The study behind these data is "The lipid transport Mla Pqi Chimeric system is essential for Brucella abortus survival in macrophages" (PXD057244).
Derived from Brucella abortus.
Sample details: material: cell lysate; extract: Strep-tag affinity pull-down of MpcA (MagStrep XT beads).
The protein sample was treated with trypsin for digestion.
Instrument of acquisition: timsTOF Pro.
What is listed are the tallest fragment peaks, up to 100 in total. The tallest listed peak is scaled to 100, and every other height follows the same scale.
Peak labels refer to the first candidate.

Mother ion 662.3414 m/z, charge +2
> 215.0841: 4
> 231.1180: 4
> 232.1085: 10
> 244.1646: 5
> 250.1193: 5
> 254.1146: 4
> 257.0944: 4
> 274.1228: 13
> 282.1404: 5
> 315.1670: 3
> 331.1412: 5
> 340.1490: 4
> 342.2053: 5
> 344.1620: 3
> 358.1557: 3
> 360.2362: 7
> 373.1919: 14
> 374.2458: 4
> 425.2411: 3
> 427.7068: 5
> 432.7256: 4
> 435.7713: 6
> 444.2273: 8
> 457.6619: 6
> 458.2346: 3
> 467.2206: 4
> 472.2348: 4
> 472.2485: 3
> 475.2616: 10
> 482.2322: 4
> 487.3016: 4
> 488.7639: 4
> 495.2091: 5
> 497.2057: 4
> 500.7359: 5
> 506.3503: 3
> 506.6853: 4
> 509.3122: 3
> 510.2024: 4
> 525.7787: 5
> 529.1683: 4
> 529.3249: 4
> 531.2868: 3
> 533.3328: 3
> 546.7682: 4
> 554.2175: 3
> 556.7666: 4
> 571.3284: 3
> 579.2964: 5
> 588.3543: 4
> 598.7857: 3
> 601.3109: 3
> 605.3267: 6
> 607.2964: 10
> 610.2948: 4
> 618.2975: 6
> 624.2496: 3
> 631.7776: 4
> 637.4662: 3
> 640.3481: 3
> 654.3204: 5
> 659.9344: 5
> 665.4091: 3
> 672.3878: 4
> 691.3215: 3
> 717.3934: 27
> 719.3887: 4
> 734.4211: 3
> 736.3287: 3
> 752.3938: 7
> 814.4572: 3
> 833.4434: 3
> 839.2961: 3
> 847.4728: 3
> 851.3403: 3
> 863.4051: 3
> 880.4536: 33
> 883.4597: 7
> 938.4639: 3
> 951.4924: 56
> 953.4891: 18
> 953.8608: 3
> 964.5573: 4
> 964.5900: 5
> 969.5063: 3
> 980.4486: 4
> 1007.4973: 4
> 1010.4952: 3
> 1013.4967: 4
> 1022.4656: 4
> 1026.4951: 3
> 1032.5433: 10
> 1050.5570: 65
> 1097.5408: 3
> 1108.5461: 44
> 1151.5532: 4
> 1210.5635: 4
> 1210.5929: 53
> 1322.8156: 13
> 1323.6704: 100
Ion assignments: y3 +GKR at 360.2362, y4 +D at 475.2616, y5 +L at 588.3543, y6 +E at 717.3934, y7 +Y at 880.4536, y8 +A at 951.4924, y9 +V at 1050.5570, y9^2+ at 525.7787, y10 +C(+57.02) at 1210.5929, b2 +IC(+57.02) at 274.1228, b3 +V at 373.1919, b4 +A at 444.2273, b5 +Y at 607.2964, b6 +E at 736.3287, y4-NH3 at 458.2346, y5-NH3 at 571.3284, y9-H2O at 1032.5433, a5 at 579.2964, prec at 1323.6704
Leading candidate: IC(+57.02)VAYELDGKR (confidence 0.99)
Elemental formula: C57H94N16O18S
Measured neutral mass: 1322.668 Da